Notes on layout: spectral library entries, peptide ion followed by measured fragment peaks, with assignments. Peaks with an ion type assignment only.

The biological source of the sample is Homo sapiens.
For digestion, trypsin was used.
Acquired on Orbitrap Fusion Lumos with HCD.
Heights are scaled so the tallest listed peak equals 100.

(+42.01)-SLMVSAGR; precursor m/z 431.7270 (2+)
102.055 11 a1
104.053 22 immonium M
158.092 15 y1-NH3
175.119 63 y1
215.139 11 a2
216.098 12 SAG internal
225.123 59 b2-H2O
243.134 24 b2
303.178 21 y3
390.211 81 y4
489.279 100 y5
620.319 66 y6
P(correct): 0.99